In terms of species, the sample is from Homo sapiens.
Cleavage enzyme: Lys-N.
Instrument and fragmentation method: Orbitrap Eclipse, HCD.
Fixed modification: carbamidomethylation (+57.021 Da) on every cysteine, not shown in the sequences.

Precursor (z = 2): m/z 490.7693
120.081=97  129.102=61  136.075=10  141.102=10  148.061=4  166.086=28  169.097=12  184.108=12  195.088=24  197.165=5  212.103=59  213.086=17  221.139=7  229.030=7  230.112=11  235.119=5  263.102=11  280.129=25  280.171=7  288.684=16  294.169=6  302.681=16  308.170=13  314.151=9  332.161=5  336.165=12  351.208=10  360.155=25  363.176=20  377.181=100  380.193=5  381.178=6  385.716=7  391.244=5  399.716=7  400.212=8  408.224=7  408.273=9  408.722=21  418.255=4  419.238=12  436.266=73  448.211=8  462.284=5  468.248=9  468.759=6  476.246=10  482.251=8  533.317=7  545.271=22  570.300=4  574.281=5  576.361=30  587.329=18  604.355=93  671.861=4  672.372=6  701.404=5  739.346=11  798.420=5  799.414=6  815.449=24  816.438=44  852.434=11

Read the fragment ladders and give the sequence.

The neutral mass of the precursor (m/z 490.7693, 2+) is 979.524 Da.

In the y series, reading runs from the C-terminus and begins at water plus a proton (19.018):
y1 166.086: +147.068 = F
y2 280.129: +114.043 = N
y3 377.181: +97.052 = P
y5 545.271: +168.090 = possibly A + P
y7 739.346: +194.075 = possibly G + H
y8 852.434: +113.088 = L/I
Mass difference, last y ion to MH+: 128.10 = K

b ions: N-terminus first, starting mass one proton (1.007):
b? 436.266: +435.259 = a gap, not read here
b? 533.317: +97.051 = P
b? 604.355: +71.038 = A
b? 701.404: +97.049 = P
b? 815.449: +114.045 = N
MH+ minus water minus the last b ion: 147.07 = F

Putting the steps together: KL<gap 194.075>PAPNF. This is not a full sequence. Read L as L or I.

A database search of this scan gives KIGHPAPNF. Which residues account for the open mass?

- GH: calculated 194.080, observed 194.075
The peptide's calculated mass is 979.524 Da.

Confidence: almost certain, 99%
Peaks accounted for:
immonium F: 120.08
int(PA-CO): 141.10
y1: 166.09
int(PA): 169.10
int(PN-CO): 184.11
int(GH): 195.09
int(PN): 212.10
int(HP): 235.12
y2-NH3: 263.10
y2: 280.13
b6-NH3²⁺: 294.17
b6²⁺: 302.68
int(IGH): 308.17
b7²⁺: 351.21
y3-NH3: 360.16
int(GHPA): 363.18
y3: 377.18
int(PAPN): 380.19
b8-NH3²⁺: 399.72
b8²⁺: 408.22
a4: 408.27
b4-H2O: 418.26
b4-NH3: 419.24
b4: 436.27
parent-NH3²⁺: 482.25
b5: 533.32
y5: 545.27
a6: 576.36
b6-NH3: 587.33
b6: 604.36
b7: 701.40
y7: 739.35
b8-NH3: 798.42
b8: 815.45
y8: 852.43